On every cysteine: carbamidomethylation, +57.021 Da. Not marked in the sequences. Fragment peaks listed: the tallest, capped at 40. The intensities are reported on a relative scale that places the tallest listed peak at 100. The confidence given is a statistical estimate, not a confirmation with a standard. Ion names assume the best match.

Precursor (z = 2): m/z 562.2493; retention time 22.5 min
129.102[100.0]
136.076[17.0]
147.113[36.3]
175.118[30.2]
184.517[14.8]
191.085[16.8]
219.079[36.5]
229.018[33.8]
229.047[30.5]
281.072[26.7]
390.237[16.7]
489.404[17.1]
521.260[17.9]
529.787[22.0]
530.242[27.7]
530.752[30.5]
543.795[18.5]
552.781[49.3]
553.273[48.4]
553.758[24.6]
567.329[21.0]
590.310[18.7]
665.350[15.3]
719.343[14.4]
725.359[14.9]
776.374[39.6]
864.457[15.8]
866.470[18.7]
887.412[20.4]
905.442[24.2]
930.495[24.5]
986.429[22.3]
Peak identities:
y1-H2O: 129.10
y1: 147.11
a2: 191.09
b2: 219.08
y4: 390.24
y6: 590.31
y8: 776.37
y9-H2O: 887.41
Sequence: M(ox)AEGEAEGSVK
How sure: very strong
Modified residues: oxidation on M1
Monoisotopic mass: 1122.4863 Da
Precursor mass error: -2.0 ppm
Bonds covered: 5 of 10
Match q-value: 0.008
Organism: Homo sapiens
Precursor neutral mass: 1122.484 Da
Order not fixed by the main ion series: M1-A2, G4-E5, A6-E7, G8-V10

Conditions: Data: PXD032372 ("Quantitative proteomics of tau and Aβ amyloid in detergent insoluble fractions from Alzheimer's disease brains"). Organism of origin: Homo sapiens. Experimental condition: material: frontal cortex; clinical group: Alzheimer's disease. Digestion was done with trypsin. Recorded with HCD fragmentation (instrument: Orbitrap Eclipse).